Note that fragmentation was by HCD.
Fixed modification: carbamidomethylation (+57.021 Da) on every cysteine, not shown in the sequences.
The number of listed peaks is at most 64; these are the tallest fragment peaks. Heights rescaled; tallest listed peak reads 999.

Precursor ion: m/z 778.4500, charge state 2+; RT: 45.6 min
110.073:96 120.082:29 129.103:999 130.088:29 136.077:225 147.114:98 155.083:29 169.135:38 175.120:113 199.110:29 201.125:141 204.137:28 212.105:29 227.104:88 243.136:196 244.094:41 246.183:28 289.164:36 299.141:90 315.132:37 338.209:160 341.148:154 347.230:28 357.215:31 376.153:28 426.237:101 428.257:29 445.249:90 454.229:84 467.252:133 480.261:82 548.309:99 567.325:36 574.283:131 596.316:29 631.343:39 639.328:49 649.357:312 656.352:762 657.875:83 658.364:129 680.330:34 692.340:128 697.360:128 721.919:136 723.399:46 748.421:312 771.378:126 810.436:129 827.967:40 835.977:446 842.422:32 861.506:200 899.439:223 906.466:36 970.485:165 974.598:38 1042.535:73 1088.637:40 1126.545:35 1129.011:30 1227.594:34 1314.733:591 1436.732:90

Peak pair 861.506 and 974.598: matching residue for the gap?
The observed gap, 113.092, agrees with the residue mass of leucine or isoleucine (L/I), 113.084.

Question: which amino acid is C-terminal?
K (lysine).

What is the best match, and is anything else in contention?
LKPENILVTSGGTVK
Confidence: 0.90
Could also be: nothing close

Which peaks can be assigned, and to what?
147.114 [y1]; 246.183 [y2]; 347.230 [y3]; 548.309 [y6]; 649.357 [y7]; 748.421 [y8]; 861.506 [y9]; 974.598 [y10]; 1088.637 [y11]; 1314.733 [y13]; 657.875 [y13^2+]; 721.919 [y14^2+]; 129.103 [y1-18]; 130.088 [y1-17]; 631.343 [y7-18]; 341.148 [internal-PEN]; 454.229 [internal-PENI]

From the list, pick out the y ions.
y1, y2, y3, y6, y7, y8, y9, y10, y11, y13 and y14.

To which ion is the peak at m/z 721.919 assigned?
For m/z 721.919, the assignment is y14^2+: the last 14 residues (KPENILVTSGGTVK), charge 2+.